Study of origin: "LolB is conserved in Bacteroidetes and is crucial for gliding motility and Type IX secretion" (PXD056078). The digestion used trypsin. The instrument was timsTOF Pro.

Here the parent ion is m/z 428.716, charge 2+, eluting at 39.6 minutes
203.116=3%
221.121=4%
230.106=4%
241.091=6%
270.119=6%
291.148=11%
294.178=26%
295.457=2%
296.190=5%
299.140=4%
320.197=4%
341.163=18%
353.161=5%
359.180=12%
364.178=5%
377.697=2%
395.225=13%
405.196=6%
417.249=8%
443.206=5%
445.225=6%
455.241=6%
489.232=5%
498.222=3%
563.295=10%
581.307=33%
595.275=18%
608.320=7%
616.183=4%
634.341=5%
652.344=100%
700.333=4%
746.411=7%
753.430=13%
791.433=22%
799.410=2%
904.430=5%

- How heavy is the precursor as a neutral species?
  Neutral mass: 855.417 Da; formula: (m/z − 1.00728) × 2.

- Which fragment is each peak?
  - y2+ +FK, 294.178
- y3+ +T, 395.225
- y4+ +W, 581.307
- y5+ +A, 652.344
- y6+ +F, 799.410
- y4-H2O+, 563.295
- y5-H2O+, 634.341

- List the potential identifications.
  GFAWTFK
Confidence: probable

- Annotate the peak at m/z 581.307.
  m/z 581.307 is due to y4+, that is, the last 4 residues (WTFK), charge 1+.

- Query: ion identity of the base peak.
  The peak at m/z 652.344 comes from y5+, that is, the last 5 residues (AWTFK), charge 1+.